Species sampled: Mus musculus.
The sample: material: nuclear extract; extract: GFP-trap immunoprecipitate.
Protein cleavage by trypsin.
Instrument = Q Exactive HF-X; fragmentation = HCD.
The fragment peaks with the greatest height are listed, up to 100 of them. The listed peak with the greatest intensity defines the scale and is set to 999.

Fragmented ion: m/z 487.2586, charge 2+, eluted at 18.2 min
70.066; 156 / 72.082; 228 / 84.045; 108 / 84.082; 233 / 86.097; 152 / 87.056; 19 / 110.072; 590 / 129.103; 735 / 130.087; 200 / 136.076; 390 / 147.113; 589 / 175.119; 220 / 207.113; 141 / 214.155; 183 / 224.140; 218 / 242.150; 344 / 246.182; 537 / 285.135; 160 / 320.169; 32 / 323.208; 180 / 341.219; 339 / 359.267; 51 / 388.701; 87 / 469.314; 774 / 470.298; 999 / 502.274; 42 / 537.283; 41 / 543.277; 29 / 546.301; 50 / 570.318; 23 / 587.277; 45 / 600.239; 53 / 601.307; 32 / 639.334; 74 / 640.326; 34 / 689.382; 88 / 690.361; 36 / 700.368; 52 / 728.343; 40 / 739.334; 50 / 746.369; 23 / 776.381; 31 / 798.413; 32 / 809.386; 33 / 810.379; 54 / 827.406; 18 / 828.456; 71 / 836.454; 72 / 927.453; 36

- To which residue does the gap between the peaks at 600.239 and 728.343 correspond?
  Between the peaks lies a gap of 128.104, matching lysine (K), for which the residue mass is 128.095.

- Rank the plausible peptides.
  HFAEDKVK
Posterior probability: 0.99

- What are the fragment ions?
  72.08 imm(V); 84.05 imm(E-H2O); 84.08 imm(K-NH3); 110.07 imm(H); 129.10 y1-H2O; 130.09 y1-NH3; 147.11 y1; 246.18 y2; 285.14 b2; 600.24 b5; 689.38 y6; 728.34 b6; 809.39 b7-H2O; 810.38 b7-NH3; 827.41 b7; 836.45 y7